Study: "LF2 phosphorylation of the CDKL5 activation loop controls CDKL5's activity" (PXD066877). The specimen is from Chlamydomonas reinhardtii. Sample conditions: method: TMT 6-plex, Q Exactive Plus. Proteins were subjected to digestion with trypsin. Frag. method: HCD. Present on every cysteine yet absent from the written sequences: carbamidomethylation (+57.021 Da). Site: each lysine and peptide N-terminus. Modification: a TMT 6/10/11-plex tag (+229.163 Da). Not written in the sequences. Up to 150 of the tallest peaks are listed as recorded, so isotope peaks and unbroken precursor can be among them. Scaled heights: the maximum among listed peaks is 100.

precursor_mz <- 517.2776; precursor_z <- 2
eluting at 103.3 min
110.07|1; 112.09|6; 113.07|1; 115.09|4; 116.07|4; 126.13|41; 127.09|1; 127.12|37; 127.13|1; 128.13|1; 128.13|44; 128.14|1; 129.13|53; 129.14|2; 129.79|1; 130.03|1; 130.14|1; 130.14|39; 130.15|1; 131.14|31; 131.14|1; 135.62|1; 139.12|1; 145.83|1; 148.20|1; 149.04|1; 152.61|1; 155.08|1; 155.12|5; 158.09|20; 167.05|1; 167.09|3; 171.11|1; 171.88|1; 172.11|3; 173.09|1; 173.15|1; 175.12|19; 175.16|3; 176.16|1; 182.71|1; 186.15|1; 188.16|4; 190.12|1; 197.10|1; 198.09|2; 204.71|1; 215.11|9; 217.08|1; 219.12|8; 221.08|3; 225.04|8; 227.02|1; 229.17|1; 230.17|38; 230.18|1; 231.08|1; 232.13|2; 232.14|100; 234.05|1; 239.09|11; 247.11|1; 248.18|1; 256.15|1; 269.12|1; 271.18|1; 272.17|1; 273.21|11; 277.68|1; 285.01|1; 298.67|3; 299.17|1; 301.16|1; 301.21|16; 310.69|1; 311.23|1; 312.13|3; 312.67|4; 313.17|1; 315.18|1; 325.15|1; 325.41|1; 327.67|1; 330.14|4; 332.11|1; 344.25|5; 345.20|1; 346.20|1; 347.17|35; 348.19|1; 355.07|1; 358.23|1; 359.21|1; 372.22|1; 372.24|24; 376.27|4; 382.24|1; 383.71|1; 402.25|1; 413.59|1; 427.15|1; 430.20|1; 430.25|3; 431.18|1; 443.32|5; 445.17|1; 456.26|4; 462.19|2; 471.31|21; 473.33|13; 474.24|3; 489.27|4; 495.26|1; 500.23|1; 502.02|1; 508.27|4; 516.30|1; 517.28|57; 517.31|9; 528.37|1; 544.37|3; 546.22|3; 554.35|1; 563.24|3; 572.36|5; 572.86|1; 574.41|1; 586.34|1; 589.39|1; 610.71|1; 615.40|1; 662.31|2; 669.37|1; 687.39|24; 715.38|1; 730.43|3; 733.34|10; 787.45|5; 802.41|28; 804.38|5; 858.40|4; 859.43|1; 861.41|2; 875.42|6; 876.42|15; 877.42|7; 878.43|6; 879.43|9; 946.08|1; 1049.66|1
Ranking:
- AAVTDDGR: very strong
Modified residues: only the fixed ones
Molecular formula: C39[13C]4H73N12[15N]O16
Theoretical neutral mass: 1032.5403 Da
Precursor mass error: +0.4 ppm
Share of listed intensity explained: 75%
Labelled peaks:
  112.09 immonium R-NH3
  126.13 reporter ion
  127.12 reporter ion
  127.13 reporter ion
  128.13 reporter ion
  128.13 reporter ion
  128.14 reporter ion
  129.13 reporter ion
  129.14 reporter ion
  130.14 reporter ion
  130.14 reporter ion
  130.15 reporter ion
  131.14 reporter ion
  131.14 reporter ion
  158.09 y1-NH3
  171.11 internal-AV
  175.12 y1
  215.11 y2-NH3
  217.08 internal-TD
  230.17 intact tag
  232.14 y2
  273.21 a1
  301.21 b1
  330.14 y3-NH3
  332.11 internal-TDD
  344.25 a2
  347.17 y3
  372.24 b2
  431.18 internal-VTDD
  443.32 a3
  445.17 y4-NH3
  462.19 y4
  471.31 b3
  508.27 parent-H2O++
  517.28 parent++
  544.37 a4
  546.22 y5-NH3
  554.35 b4-H2O
  563.24 y5
  572.36 b4
  662.31 y6
  669.37 b5-H2O
  687.39 b5
  733.34 y7
  802.41 b6
  859.43 b7